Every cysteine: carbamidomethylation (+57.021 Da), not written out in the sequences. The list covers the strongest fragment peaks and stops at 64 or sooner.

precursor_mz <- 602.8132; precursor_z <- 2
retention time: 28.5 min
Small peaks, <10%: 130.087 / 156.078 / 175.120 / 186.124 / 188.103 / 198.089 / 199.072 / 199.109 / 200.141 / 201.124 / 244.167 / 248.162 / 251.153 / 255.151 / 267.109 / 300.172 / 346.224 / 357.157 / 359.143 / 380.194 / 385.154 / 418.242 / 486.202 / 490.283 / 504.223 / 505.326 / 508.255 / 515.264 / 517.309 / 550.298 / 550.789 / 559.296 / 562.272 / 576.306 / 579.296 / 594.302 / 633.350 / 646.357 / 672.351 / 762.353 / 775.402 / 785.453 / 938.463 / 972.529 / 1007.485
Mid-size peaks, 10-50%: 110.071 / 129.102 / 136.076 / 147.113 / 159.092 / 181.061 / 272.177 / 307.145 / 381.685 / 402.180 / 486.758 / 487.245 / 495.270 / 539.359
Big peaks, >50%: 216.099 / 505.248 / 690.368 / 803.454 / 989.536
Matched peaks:
- y1 +K, 147.113
- y2 +C, 307.145
- y4 +PT, 505.248
- y5 +K, 633.350
- y6 +G, 690.368
- y7 +I, 803.454
- y8 +W, 989.536
- y8 2+, 495.270
- y9 2+ +Q, 559.296
- b2 +SQ, 216.099
- b3 +W, 402.180
- b4 +I, 515.264
- y1-H2O, 129.102
- y1-NH3, 130.087
- y4-H2O, 487.245
- y6-H2O, 672.351
- y7-H2O, 785.453
- y8-NH3 2+, 486.758
- y9-H2O 2+, 550.298
- y9-NH3 2+, 550.789
- b2-H2O, 198.089
- b2-NH3, 199.072
- b3-NH3, 385.154
- a2, 188.103
- precursor-NH3 2+, 594.302
- int GK, 186.124
- int PT, 199.109
- int WI-CO, 272.177
- int WI, 300.172
- int PTC, 359.143
- Imm-W, 159.092
Match: SQWIGKPTCK
Probability: 99%
Precursor mass error: +4.0 ppm; Matched intensity: 74%; Bonds covered: 8 of 9; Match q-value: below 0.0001; Species: Zalophus californianus; Neutral mass: 1203.612 Da; Order not fixed by the main ion series: P7-T8

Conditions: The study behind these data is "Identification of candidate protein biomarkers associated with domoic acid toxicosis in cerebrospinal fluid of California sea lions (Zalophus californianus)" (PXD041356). Sample organism: Zalophus californianus. Conditions of this sample: material: cerebrospinal fluid; setting: stranded animals in rehabilitation, collected post-mortem. The protein sample was treated with trypsin for digestion. The experiment used Orbitrap Fusion Lumos as its mass spectrometer.